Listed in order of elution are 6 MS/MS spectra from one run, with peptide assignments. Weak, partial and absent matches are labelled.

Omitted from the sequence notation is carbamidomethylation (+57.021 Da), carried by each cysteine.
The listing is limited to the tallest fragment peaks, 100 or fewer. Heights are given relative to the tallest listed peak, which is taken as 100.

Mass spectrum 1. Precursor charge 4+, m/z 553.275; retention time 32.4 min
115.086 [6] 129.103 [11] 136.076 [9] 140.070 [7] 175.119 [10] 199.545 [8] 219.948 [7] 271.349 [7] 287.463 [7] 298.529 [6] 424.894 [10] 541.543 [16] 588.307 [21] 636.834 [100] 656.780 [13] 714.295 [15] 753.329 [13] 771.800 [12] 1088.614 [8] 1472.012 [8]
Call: GPYHSPNPSPGSSSSRPSVVGR with an M+1 precursor
ID confidence: tentative
Peak identities: y1 at 175.119 | y12^2+ at 588.307 | y13^2+ at 636.834 | y13^3+ at 424.894 | b7 at 753.329 | immonium Y at 136.076

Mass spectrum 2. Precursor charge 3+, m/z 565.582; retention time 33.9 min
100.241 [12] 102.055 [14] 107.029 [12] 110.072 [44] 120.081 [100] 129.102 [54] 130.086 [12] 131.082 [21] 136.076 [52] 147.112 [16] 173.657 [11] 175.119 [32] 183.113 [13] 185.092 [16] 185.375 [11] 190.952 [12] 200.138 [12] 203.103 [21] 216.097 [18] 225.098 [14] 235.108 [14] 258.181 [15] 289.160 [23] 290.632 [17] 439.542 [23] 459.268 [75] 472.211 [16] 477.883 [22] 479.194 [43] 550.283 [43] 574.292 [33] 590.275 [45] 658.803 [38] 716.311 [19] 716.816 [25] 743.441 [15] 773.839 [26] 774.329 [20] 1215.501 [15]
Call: FDDHGRNDYDGIGGR with an M+1 precursor
ID confidence: confident
Chemical formula: C70H100N24O26
Calculated mass: 1692.7241 Da
Peak identities: y1 at 175.119 | y3 at 289.160 | y5 at 459.268 | y6 at 574.292 | y11^2+ at 590.275 | y12^2+ at 658.803 | y12^3+ at 439.542 | y13^2+ at 716.311 | y13^3+ at 477.883 | y14^2+ at 773.839 | b8^2+ at 479.194 | a2 at 235.108 | immonium H at 110.072 | immonium F at 120.081 | immonium Y at 136.076 | y13^2+ isotope at 716.816

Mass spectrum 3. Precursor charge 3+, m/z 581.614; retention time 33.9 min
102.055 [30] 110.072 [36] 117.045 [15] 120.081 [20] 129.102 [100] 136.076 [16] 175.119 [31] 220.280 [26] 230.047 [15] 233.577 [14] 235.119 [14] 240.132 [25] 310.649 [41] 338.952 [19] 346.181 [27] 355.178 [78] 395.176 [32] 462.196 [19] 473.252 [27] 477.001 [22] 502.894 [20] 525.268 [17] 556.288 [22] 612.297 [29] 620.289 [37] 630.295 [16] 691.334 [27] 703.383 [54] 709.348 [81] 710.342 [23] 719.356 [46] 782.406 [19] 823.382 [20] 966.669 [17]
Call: KLCAM[Oxidation]VAENPSYNTK with an M+1 precursor
ID confidence: confident
Chemical formula: C73H120N20O25S2
Calculated mass: 1740.8175 Da
Peak identities: y4 at 525.268 | y5 at 612.297 | y6 at 709.348 | y6^2+ at 355.178 | y7 at 823.382 | b4 at 473.252 | b5 at 620.289 | b5^2+ at 310.649 | b6 at 719.356 | y1-H2O at 129.102 | y6-H2O at 691.334 | b5-CH4SO at 556.288 | int. NPSY at 462.196 | immonium E at 102.055 | immonium Y at 136.076

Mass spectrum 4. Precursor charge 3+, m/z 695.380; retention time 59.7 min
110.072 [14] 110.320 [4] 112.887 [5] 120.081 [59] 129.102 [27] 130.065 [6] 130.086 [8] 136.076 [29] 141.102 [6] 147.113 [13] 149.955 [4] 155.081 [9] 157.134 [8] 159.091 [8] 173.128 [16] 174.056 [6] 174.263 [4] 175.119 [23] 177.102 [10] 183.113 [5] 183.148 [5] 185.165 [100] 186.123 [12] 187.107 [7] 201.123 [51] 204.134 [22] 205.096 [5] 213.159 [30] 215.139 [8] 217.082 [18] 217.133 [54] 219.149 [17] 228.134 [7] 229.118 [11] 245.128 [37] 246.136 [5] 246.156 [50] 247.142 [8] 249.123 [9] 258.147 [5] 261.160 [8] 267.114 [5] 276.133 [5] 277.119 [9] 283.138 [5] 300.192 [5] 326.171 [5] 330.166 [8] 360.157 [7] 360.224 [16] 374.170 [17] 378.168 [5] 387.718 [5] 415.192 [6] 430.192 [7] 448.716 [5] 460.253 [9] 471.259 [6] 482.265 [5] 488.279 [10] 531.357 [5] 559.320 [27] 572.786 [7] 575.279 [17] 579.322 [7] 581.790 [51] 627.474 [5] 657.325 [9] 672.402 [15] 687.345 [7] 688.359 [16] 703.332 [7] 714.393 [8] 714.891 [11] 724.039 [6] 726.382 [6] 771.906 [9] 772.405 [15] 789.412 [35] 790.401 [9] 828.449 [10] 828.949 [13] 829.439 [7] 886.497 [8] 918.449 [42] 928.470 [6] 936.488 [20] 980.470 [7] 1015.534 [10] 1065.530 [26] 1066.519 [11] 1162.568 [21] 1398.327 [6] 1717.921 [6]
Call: VISELN[Deamidated]GKNIEDVIAQGVGK
ID confidence: fairly confident
Runners-up: VISELNGKN[Deamidated]IEDVIAQGVGK (doubtful)
Chemical formula: C90H154N24O32
Calculated mass: 2083.1161 Da
Peak identities for the leading candidate: y1 at 147.113 | y2 at 204.134 | y4 at 360.224 | y5 at 488.279 | y6 at 559.320 | y7 at 672.402 | y9 at 886.497 | y10 at 1015.534 | y14^2+ at 714.393 | y15^2+ at 771.906 | y16^2+ at 828.449 | y18^2+ at 936.488 | b2 at 213.159 | b3 at 300.192 | b12^2+ at 657.325 | y1-H2O at 129.102 | y1-NH3 at 130.086 | y2-H2O at 186.123 | y2-NH3 at 187.107 | y5-NH3 at 471.259 | a2 at 185.165 | int. ISE at 330.166 | int. N[Deamidated]GKN at 415.192 | y14^2+ isotope at 714.891 | y15^2+ isotope at 772.405 | y16^2+ isotope at 828.949

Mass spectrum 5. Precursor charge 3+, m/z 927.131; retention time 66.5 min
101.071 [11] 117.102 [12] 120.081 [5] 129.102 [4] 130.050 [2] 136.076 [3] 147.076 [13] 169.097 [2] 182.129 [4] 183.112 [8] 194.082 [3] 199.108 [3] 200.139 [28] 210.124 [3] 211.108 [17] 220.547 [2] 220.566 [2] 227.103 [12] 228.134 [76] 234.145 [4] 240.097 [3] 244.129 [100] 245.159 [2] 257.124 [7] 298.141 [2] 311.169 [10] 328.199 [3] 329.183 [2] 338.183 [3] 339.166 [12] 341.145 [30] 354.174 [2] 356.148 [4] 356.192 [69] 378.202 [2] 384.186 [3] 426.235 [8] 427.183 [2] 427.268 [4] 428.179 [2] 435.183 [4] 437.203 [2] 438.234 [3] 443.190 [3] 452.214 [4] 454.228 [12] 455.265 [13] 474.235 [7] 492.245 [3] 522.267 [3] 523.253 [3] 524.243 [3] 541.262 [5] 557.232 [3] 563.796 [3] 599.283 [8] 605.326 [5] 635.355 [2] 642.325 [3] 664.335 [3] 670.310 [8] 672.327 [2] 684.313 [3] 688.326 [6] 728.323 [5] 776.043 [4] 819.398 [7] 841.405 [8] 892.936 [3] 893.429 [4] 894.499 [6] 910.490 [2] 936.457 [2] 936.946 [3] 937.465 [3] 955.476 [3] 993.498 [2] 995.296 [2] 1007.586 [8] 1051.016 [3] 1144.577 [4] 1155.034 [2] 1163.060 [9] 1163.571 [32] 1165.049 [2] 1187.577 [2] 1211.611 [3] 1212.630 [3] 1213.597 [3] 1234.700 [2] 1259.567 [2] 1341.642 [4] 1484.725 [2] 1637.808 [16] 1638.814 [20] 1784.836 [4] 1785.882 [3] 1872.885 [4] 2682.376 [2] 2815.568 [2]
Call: VQQVPENISFPAEEEKILEFW[Dioxidation]SK
ID confidence: fairly confident
Chemical formula: C127H191N29O41
Calculated mass: 2778.3752 Da
Peak identities: y2 at 234.145 | y3 at 452.214 | y4 at 599.283 | y5 at 728.323 | y6 at 841.405 | y9 at 1211.611 | y13 at 1637.808 | y13^2+ at 819.398 | y14^2+ at 892.936 | y15^2+ at 936.457 | y19^2+ at 1163.060 | b2 at 228.134 | b3 at 356.192 | b4 at 455.265 | y1-H2O at 129.102 | y3-NH3 at 435.183 | y5-NH3^2+ at 356.148 | y7-NH3 at 937.465 | b2-H2O at 210.124 | b2-NH3 at 211.108 | b3-H2O at 338.183 | b3-NH3 at 339.166 | b4-NH3 at 438.234 | b6-NH3 at 664.335 | a2 at 200.139 | a3 at 328.199 | a4 at 427.268 | int. PA at 169.097 | int. PE-CO at 199.108 | int. PE at 227.103 | int. QQ at 257.124 | int. PAE at 298.141 | int. PEN at 341.145 | int. PAEE at 427.183 | int. QVPE at 454.228 | int. PENIS at 541.262 | int. PENISF at 688.326 | immonium Q at 101.071 | immonium F at 120.081 | y13 isotope at 1638.814

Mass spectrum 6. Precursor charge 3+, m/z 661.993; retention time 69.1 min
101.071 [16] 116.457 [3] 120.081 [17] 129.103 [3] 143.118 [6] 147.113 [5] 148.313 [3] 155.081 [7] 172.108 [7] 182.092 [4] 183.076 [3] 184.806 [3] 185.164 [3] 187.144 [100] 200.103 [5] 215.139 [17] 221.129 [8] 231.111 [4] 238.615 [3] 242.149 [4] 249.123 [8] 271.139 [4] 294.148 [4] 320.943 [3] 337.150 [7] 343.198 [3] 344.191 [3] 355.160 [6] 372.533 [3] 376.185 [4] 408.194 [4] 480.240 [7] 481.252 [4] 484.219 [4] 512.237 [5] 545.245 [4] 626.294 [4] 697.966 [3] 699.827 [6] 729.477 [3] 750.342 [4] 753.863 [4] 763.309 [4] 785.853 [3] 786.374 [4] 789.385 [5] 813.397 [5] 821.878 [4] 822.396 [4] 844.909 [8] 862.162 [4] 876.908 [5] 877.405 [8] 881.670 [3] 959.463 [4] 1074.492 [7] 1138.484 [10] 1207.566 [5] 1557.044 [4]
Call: TLQAATFLDFLW[Dioxidation]HNM[Oxidation]K
ID confidence: fairly confident
Chemical formula: C91H134N22O26S
Calculated mass: 1982.9560 Da
Peak identities: y1 at 147.113 | y2 at 294.148 | y3 at 408.194 | y4 at 545.245 | y5 at 763.309 | y7^2+ at 512.237 | y8 at 1138.484 | y9^2+ at 626.294 | y10^2+ at 699.827 | y11^2+ at 750.342 | b2 at 215.139 | b3 at 343.198 | y1-H2O at 129.103 | y3-CH4SO at 344.191 | y4-CH4SO at 481.252 | y7-CH4SO^2+ at 480.240 | y8-CH4SO at 1074.492 | y14-NH3^2+ at 876.908 | a2 at 187.144 | int. QA-CO at 172.108 | int. QA at 200.103 | int. TF-CO at 221.129 | int. TF-H2O at 231.111 | int. LQ at 242.149 | int. TF at 249.123 | int. QAA at 271.139 | int. FLD at 376.185 | immonium Q at 101.071 | immonium F at 120.081 | y14-NH3^2+ isotope at 877.405

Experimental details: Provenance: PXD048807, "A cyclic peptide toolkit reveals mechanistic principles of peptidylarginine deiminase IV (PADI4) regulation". The sample derives from Mus musculus. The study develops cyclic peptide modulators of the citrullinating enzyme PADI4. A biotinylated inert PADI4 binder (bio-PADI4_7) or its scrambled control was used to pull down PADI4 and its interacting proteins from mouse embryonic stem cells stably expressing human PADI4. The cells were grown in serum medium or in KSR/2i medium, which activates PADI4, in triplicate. Proteolytic enzyme: trypsin. Data were collected with HCD fragmentation on Q Exactive.